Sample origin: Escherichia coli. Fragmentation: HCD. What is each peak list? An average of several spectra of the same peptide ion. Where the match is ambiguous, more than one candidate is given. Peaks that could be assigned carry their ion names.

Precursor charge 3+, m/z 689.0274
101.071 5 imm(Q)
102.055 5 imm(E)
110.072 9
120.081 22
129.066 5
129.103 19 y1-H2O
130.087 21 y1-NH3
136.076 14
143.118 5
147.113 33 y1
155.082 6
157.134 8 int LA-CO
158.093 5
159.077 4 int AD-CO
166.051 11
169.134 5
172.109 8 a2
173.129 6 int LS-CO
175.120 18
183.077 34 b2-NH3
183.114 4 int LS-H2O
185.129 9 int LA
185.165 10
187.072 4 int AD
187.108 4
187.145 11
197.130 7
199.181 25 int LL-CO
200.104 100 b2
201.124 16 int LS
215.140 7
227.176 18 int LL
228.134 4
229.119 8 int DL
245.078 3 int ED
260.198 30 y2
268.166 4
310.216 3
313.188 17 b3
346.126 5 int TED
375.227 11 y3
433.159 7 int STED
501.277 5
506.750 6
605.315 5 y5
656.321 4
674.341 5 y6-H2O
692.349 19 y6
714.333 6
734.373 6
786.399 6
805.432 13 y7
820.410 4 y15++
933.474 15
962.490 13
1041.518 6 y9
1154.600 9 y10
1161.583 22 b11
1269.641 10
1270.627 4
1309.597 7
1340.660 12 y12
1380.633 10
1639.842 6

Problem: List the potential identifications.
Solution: AQLLADLADLDVLSTEDLK with a sodium ion in place of a proton (+21.982 Da) (unlocalised) (secure, 99%)

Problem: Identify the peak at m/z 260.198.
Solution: Assignment for m/z 260.198: y2, i.e. the last 2 residues (LK), charge 1+.

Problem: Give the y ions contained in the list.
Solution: y1, y2, y3, y5, y6, y7, y9, y10, y12 and y15.